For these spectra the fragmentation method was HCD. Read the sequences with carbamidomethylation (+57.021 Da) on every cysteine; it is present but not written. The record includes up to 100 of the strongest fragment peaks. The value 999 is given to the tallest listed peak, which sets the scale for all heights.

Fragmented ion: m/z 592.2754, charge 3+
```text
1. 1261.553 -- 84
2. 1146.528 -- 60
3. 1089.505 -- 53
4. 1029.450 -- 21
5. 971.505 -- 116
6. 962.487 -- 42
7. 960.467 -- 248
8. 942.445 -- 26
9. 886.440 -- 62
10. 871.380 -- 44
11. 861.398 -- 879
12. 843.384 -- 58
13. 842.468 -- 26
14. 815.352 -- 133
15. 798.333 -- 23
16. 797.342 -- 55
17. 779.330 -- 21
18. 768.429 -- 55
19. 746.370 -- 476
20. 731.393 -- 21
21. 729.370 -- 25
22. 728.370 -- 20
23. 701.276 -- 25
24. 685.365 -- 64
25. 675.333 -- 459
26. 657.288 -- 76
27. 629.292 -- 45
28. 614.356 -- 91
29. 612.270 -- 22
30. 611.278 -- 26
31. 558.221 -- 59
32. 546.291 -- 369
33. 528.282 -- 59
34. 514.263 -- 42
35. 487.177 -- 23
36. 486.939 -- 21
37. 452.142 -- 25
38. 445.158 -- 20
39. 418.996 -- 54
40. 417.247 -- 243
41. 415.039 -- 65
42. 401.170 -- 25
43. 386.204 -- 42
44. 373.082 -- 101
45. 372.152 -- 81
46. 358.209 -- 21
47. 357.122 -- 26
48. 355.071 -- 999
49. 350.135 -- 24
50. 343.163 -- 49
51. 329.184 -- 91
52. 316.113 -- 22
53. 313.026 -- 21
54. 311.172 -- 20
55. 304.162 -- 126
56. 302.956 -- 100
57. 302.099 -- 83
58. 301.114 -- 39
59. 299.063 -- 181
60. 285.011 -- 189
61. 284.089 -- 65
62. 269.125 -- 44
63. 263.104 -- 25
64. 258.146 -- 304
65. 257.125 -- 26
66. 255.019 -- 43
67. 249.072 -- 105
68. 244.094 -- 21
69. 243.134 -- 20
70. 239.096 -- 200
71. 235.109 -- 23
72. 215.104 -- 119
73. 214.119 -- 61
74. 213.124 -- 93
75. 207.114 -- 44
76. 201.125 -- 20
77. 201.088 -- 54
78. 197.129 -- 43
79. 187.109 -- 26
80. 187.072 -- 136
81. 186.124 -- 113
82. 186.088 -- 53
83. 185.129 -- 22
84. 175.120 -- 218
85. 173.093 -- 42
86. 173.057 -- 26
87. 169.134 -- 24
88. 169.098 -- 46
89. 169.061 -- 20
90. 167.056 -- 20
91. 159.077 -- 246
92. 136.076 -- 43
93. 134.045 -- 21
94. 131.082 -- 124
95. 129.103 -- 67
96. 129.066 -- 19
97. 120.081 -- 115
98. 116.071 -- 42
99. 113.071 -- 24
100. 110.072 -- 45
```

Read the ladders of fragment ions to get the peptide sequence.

The precursor is at m/z 592.2754, its charge is 3+, and its neutral mass is 1773.804 Da.

y ions, from the C-terminus, starting at water plus a proton (19.018):
y1 175.120: +156.102 = R
y2 304.162: +129.042 = tentatively E
y3 417.247: +113.085 = L/I
y4 546.291: +129.044 = E
y5 675.333: +129.042 = E
y6 746.370: +71.037 = A
y7 861.398: +115.028 = D
y8 960.467: +99.069 = V
y9 1089.505: +129.038 = E
y10 1146.528: +57.023 = G
y11 1261.553: +115.025 = D
From the final y ion to the full peptide (MH+): 513.26 = an open gap

b series, N-terminal residue first, counted from a proton (1.007):
b2 159.077: +158.070 = a gap, perhaps A + S, or G + T
b3 258.146: +99.069 = V
b4 329.184: +71.038 = A
b5 386.204: +57.020 = G
b6 514.263: +128.059 = Q
b7 629.292: +115.029 = D
b(n) 815.352: +186.060 = a gap, perhaps W, or A + D, or E + G
b(n) 1029.450: +214.098 = a gap, perhaps D + V

That gives (158.070 Da)VAGQDGEVDAEEL(129.042 Da)R; these steps do not settle the rest. I and L are not distinguished.

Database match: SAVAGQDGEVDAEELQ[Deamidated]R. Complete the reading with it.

158.070 = SA (calculated 158.069)
129.042 = Q[Deamidated] (calculated 129.043)
Calculated mass 1773.802 Da; observed 1773.804 Da.

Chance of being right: 99%
Assignments:
- y(1), 175.120
- y(2), 304.162
- y(3), 417.247
- y(4), 546.291
- y(5), 675.333
- y(6), 746.370
- y(7), 861.398
- y(8), 960.467
- y(9), 1089.505
- y(10), 1146.528
- y(11), 1261.553
- b(2), 159.077
- b(3), 258.146
- b(4), 329.184
- b(5), 386.204
- b(6), 514.263
- b(7), 629.292
- b(9), 815.352
- b(11), 1029.450
- y(4)-H2O, 528.282
- y(7)-H2O, 843.384
- b(4)-H2O, 311.172
- b(7)-H2O, 611.278
- b(7)-NH3, 612.270
- b(9)-H2O, 797.342
- b(9)-NH3, 798.333
- a(2), 131.082
- a(5), 358.209
- int. AG, 129.066
- int. GE-H2O, 169.061
- int. DG, 173.057
- int. AE-CO, 173.093
- int. GQ, 186.088
- int. GE, 187.072
- int. VD-CO, 187.109
- int. AE, 201.088
- int. VD, 215.104
- int. EL, 243.134
- int. QD, 244.094
- int. AGQ, 257.125
- int. DGE-H2O, 284.089
- int. GQD, 301.114
- int. DGE, 302.099
- int. DAE, 316.113
- int. AGQD, 372.152
- int. DGEV, 401.170
- int. DAEE, 445.158